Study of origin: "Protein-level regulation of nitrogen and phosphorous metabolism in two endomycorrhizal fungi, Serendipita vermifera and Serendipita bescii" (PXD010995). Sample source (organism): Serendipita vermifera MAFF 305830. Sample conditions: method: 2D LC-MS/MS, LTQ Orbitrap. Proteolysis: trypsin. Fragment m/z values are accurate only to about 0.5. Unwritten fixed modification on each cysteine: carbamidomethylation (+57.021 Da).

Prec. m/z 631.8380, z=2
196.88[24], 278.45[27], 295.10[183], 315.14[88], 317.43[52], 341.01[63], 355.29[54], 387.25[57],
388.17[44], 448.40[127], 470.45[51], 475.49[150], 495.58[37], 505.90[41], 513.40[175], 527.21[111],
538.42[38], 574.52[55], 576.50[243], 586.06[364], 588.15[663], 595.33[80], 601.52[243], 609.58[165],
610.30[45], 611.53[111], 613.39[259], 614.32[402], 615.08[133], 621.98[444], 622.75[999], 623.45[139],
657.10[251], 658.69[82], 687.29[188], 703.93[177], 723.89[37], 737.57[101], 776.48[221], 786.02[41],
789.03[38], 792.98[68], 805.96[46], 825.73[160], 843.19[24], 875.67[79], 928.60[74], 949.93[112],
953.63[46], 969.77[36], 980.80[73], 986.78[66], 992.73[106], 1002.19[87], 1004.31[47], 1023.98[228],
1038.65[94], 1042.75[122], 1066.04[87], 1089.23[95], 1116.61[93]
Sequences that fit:
1. [Gln->pyro-Glu]-QFTDTVSIAGLK	0.90
Modified residues: cyclisation to pyroglutamate on the N-terminus; Monoisotopic mass: 1261.6554 Da; Matched intensity: 30%; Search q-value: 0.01; From protein: Peptidase A1 domain-containing protein (M408DRAFT_297436, A0A0C2WXA8); Organism: Serendipita vermifera; Observed mass: 1261.661 Da
Annotation:
y(6)++ 295.10
y(3) 317.43
y(11)++ or b(5) 576.50
y(6) 588.15
prec-H2O++ 622.75
y(7) 687.29
b(8) 875.67
b(9)-H2O 928.60
b(11) 1116.61